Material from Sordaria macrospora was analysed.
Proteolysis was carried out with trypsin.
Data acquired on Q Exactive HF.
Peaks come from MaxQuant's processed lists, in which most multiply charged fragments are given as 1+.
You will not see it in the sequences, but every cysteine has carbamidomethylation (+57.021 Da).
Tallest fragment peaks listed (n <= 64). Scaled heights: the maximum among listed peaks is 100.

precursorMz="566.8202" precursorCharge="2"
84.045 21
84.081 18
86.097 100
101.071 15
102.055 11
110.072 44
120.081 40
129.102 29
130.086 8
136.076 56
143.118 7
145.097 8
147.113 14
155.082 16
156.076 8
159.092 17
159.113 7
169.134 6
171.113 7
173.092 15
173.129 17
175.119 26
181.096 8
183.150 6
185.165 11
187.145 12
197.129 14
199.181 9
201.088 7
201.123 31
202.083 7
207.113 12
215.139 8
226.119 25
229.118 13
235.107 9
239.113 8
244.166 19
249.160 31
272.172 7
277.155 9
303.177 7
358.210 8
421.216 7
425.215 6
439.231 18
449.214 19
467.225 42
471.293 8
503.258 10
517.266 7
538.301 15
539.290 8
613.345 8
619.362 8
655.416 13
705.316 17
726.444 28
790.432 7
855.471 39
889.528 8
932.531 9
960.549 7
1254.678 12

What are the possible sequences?
ATAYAAILNPK
Estimated probability: 99%
Alternatives: none

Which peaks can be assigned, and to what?
84.08 (K-NH3 immonium) | 86.10 (L/I immonium) | 129.10 (y1-H2O) | 130.09 (y1-NH3) | 136.08 (Y immonium) | 145.10 (a2) | 147.11 (y1) | 155.08 (b2-H2O) | 173.09 (b2) | 226.12 (b3-H2O) | 244.17 (y2) | 358.21 (y3) | 471.29 (y4) | 655.42 (y6) | 726.44 (y7) | 889.53 (y8) | 960.55 (y9)

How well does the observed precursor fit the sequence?
With a calculated m/z of 566.8217, the error comes to -2.6 ppm.

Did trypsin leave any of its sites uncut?
Missed sites: 0.